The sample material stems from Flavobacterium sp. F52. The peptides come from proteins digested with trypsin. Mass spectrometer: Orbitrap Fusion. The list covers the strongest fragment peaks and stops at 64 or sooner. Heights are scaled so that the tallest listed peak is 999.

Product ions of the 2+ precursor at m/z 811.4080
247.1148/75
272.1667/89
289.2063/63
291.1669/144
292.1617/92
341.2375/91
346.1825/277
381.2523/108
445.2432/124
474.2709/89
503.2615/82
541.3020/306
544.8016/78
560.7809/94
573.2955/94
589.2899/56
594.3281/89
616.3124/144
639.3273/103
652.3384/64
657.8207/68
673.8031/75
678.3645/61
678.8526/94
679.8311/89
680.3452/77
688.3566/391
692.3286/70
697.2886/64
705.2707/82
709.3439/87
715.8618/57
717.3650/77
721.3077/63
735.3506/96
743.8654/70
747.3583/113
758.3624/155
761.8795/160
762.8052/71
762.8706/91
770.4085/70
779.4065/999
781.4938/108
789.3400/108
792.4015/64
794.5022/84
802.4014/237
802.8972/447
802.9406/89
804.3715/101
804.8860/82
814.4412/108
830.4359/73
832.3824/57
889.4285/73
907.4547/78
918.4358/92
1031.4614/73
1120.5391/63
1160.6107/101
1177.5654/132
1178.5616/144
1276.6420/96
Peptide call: VM[Oxidation]VVGNVDNHHLSGK
Certainty: 0.99
Could also be: none in contention
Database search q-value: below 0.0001
Order taken from the database: H11-L12, S13-K15
Peaks accounted for: y3 = 291.1669 | y5 = 541.3020 | y6 = 678.3645 | y7 = 792.4015 | y8 = 907.4547 | y10 = 1120.5391 | y10²⁺ = 560.7809 | y11 = 1177.5654 | y11²⁺ = 589.2899 | y12 = 1276.6420 | y13²⁺ = 688.3566 | y14²⁺ = 761.8795 | b2 = 247.1148 | b3 = 346.1825 | b4 = 445.2432 | b6 = 616.3124 | y8-H2O = 889.4285 | y13-NH3²⁺ = 679.8311 | b4-CH4SO = 381.2523 | b12-NH3²⁺ = 657.8207 | parent-CH4SO²⁺ = 779.4065 | parent-H2O²⁺ = 802.4014 | parent-NH3²⁺ = 802.8972 | y11 isotope = 1178.5616